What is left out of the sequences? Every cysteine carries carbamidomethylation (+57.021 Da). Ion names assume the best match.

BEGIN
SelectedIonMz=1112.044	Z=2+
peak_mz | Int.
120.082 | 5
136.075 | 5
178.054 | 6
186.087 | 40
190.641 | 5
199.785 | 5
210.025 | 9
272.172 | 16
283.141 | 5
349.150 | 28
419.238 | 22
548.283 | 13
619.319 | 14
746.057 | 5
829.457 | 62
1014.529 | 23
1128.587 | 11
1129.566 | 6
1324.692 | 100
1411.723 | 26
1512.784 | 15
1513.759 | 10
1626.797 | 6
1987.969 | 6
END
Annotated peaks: 1324.692 y12 | 829.457 y7 | 186.087 b2 | 349.150 b3 | 1411.723 y13 | 1014.529 y9 | 419.238 y3 | 272.172 y2 | 1512.784 y14 | 619.319 y5 | 548.283 y4 | 1128.587 y10 | 1626.797 y15 | 136.075 immonium Y | 283.141 internal GQP | 120.082 immonium F
Likeliest peptide: GQYFTNTSPVNGQPIAEFPR
P(correct): 99%
Elemental formula: C100H147N27O31
Calculated mass: 2222.0756 Da
Share of listed intensity explained: 88%
Residues the ladder does not order: G1-Q2, F4-T5, P9-V10, G12-Q13, P14-I15, P19-R20

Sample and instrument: For digestion, trypsin was used. Measurements were performed with Orbitrap Fusion as the instrument. Multiply charged fragments may be listed at their singly charged m/z, since the data were charge-deconvoluted.